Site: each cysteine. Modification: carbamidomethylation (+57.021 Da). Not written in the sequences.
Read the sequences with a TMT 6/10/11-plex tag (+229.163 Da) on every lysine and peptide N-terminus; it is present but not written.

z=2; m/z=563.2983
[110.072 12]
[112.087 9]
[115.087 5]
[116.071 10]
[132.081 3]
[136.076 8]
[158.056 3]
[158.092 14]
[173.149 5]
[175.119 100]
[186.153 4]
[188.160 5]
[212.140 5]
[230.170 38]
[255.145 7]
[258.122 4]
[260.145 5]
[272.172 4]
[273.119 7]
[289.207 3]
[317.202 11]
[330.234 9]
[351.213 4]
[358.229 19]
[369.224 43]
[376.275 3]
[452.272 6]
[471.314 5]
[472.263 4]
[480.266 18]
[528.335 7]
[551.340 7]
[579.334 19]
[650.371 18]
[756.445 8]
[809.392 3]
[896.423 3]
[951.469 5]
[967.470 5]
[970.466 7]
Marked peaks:
175.119: y1 +R
809.392: y6
317.202: b1 +S
480.266: b2 +Y
579.334: b3 +V
650.371: b4 +A
951.469: b6 +WD
158.092: y1-NH3
273.119: y2-NH3
289.207: a1
452.272: a2
551.340: a3
258.122: internal AW
112.087: immonium R-NH3
136.076: immonium Y
230.170: intact tag
Potential peptides:
#1 SYVAWDR: high, 99%
PTMs: only the fixed ones | Monoisotopic mass: 1124.5817 Da | Error: +0.3 ppm | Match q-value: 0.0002 | Source protein: DNA-dependent protein kinase catalytic subunit (PRKDC, P78527) | Observed mass: 1124.582 Da | Order not fixed by the main ion series: W5-D6

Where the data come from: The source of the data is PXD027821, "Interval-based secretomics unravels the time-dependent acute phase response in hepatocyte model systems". organism=Homo sapiens. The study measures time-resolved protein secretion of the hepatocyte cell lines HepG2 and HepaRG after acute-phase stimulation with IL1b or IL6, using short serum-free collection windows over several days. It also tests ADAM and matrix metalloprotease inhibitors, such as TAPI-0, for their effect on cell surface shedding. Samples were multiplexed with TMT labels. Protease: trypsin. MS instrument: Q Exactive.